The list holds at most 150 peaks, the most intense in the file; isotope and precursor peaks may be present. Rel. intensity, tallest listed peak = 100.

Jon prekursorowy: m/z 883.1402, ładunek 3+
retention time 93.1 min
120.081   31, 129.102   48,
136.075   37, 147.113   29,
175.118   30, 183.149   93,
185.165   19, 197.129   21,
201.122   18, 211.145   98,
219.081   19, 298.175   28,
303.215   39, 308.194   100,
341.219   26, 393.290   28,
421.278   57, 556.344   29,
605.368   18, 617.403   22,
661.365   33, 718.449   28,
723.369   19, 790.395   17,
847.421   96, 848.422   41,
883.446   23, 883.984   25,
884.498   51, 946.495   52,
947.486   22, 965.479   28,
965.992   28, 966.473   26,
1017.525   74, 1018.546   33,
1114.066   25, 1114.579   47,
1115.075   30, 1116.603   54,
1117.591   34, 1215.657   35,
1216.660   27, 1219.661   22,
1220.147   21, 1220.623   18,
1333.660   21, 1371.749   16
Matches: {"LPPLPVTPGM[Oxidation]EGAGVVVAVGEGVSDRK": 0.98}
Explained intensity: 63%
Cleavages seen: 16 of 26
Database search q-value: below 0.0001
Protein: Synaptic vesicle membrane protein VAT-1 homolog (Vat1, Q3MIE4)
Protein positions: 114-140
Taxon: Rattus norvegicus
Neutral mass: 2646.399 Da
Residues the ladder does not order: L1-P2, P5-V6, P8-A13, G22-D25
Peak assignments:
m/z 129.102: y1-H2O
m/z 147.113: y1
m/z 183.149: a2
m/z 197.129: internal-PV
m/z 201.122: internal-VT
m/z 211.145: b2
m/z 298.175: internal-PVT
m/z 303.215: y2
m/z 308.194: b3
m/z 421.278: b4
m/z 617.403: b6
m/z 661.365: y6
m/z 718.449: b7
m/z 790.395: y7
m/z 847.421: y8
m/z 848.422: y8 isotope
m/z 946.495: y9
m/z 965.479: y20++
m/z 1017.525: y10
m/z 1114.066: y23++
m/z 1116.603: y11
m/z 1215.657: y12
m/z 1216.660: y12 isotope
m/z 1333.660: b14
m/z 1371.749: y14

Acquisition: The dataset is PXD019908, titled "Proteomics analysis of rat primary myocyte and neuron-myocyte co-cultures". organism=Rattus norvegicus. The study asks how sympathetic neurons affect cardiomyocyte network dynamics and conduction, using neonatal rat cardiomyocyte monocultures and sympathetic stellate neuron–cardiomyocyte co-cultures. Label-free proteomics compared co-cultures with myocyte monocultures. Only the co-culture runs are in this set. Proteins were digested with trypsin. Spectra were acquired on Q Exactive.